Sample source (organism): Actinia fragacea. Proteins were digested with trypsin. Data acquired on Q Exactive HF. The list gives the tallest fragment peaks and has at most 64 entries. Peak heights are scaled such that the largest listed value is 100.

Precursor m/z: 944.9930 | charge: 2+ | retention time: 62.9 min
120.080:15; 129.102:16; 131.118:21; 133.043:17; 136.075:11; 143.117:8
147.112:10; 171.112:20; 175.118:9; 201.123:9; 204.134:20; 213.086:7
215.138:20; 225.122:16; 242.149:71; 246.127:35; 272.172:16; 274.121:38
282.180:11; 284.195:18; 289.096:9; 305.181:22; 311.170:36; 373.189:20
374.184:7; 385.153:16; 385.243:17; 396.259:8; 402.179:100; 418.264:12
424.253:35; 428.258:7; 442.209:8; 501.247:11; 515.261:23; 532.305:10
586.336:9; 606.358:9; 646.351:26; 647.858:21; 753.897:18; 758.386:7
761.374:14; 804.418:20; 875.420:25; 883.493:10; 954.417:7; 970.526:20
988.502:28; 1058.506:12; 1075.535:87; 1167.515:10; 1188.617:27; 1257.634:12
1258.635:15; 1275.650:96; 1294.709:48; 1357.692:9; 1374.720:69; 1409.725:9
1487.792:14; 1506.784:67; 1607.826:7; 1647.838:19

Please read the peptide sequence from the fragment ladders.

The 2+ precursor at m/z 944.9930 corresponds to a neutral mass of 1887.971 Da.

From a start of water plus a proton (19.018), the y ions read from the C-terminal end:
y1 147.112: +128.094 = K
y2 204.134: +57.022 = G
y3 305.181: +101.047 = T
y4 418.264: +113.083 = L/I
y5 532.305: +114.041 = N
y6 646.351: +114.046 = N
y7 761.374: +115.023 = D
y8 875.420: +114.046 = N
y9 988.502: +113.082 = L/I
y10 1075.535: +87.033 = S
y11 1188.617: +113.082 = L/I
y12 1275.650: +87.033 = S
y13 1374.720: +99.070 = V
y14 1487.792: +113.072 = L/I
y15 1647.838: +160.046 = C(+57.02)
Mass difference, last y ion to MH+: 241.14 = a gap, perhaps L/I + Q

The b ions, taken from the N-terminus, build up from a proton (1.007):
b2 242.149: +241.142 = a gap, perhaps L/I + Q
b3 402.179: +160.030 = C(+57.02)
b4 515.261: +113.082 = L/I

Combined: (241.142 Da)C[Carbamidomethyl]LVSLSLNDNNLTGK. These steps give only the mass of each gap. Each L may be isoleucine.

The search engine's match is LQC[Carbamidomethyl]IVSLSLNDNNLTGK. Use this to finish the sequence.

241.142: LQ, 241.143 by calculation
The peptide's calculated mass is 1887.972 Da.

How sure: 0.99
Labelled peaks: 129.102: y1-H2O; 133.043: imm C(cam); 147.112: y1; 201.123: int(SL); 204.134: y2; 215.138: int(LT); 225.122: b2-NH3; 242.149: b2; 246.127: int(C[Carbamidomethyl]I-CO); 274.121: int(C[Carbamidomethyl]I); 289.096: int(QC[Carbamidomethyl]); 305.181: y3; 373.189: int(C[Carbamidomethyl]IV); 374.184: a3; 385.153: b3-NH3; 402.179: b3; 418.264: y4; 501.247: int(QC[Carbamidomethyl]IV); 515.261: b4; 532.305: y5; 646.351: y6; 761.374: y7; 875.420: y8; 988.502: y9; 1058.506: y10-NH3; 1075.535: y10; 1188.617: y11; 1257.634: y12-H2O; 1258.635: y12-NH3; 1275.650: y12; 1374.720: y13; 1487.792: y14; 1647.838: y15